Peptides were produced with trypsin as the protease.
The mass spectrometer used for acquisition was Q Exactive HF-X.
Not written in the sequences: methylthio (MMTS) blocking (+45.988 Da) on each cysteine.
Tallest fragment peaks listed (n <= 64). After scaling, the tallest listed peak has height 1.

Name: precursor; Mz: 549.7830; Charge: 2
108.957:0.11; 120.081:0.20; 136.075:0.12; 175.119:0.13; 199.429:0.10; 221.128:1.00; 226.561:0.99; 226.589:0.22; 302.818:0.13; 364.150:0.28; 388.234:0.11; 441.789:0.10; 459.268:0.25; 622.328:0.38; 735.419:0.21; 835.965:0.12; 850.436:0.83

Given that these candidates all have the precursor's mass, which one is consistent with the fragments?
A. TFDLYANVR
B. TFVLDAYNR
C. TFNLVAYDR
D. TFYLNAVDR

It is A, TFDLYANVR. Number of matched b and y ions: 7 for A, 2 for B, 2 for C and 2 for D.

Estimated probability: 99%
Ions assigned:
mz,ion
120.08,F immonium
136.08,Y immonium
175.12,y1
221.13,a2
364.15,b3
388.23,y3
459.27,y4
622.33,y5
735.42,y6
850.44,y7